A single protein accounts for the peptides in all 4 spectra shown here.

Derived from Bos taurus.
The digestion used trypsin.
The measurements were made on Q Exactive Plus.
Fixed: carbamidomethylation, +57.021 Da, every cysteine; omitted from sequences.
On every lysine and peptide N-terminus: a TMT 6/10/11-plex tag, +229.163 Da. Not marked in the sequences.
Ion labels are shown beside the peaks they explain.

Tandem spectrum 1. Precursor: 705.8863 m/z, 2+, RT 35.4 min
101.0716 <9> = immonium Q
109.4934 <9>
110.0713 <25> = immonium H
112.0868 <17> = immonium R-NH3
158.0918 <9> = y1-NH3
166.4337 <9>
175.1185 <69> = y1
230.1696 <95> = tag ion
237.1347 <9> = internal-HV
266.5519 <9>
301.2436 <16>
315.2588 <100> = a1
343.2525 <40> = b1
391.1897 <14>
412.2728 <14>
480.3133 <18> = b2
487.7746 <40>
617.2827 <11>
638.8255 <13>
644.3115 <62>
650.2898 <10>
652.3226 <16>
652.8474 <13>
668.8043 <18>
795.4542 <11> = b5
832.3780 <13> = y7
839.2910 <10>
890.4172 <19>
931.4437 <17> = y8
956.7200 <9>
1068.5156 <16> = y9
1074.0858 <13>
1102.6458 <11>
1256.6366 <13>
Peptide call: LHVSEQNAQR (near certain)

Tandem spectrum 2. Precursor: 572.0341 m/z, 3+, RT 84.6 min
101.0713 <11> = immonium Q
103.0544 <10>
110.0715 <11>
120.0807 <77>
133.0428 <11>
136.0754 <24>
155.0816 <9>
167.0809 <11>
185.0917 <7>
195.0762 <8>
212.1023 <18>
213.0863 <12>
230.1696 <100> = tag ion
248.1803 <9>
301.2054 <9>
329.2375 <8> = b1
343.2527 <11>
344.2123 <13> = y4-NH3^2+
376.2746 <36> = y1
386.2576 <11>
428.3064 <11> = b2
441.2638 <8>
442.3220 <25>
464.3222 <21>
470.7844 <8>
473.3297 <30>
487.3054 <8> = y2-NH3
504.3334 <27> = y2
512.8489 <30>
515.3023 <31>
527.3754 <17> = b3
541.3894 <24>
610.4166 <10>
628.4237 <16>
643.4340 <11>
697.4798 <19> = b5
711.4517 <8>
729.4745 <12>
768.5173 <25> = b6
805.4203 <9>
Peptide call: VVVIGALETVQK (near certain)

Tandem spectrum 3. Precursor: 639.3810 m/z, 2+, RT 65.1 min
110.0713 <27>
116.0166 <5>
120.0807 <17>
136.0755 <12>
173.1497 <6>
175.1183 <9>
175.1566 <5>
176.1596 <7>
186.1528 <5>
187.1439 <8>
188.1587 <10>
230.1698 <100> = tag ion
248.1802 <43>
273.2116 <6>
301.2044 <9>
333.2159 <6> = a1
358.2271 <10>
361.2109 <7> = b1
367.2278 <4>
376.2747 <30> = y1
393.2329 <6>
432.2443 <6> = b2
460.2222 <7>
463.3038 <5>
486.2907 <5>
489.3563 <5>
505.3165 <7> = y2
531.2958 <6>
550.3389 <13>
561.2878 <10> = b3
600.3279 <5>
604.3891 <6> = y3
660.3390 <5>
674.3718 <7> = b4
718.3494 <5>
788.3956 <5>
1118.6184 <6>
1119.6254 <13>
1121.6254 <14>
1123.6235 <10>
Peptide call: MAEIVEK (near certain)

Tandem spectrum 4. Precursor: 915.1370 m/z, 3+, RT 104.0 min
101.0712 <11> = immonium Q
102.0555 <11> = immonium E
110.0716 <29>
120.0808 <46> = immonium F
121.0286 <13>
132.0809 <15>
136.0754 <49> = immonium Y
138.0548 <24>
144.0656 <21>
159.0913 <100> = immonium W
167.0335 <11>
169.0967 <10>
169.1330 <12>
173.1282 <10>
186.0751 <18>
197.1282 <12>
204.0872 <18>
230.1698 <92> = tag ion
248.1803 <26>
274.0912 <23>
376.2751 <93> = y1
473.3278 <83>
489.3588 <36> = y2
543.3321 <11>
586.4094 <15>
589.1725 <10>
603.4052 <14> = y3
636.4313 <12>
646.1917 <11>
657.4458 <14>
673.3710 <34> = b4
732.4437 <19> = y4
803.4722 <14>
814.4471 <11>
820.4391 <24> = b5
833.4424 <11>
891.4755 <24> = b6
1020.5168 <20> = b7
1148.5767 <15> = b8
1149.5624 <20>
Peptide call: NLTDFAEQYSIQDWAENLK (near certain)

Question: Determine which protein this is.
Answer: Apolipoprotein B (APOB, E1BNR0).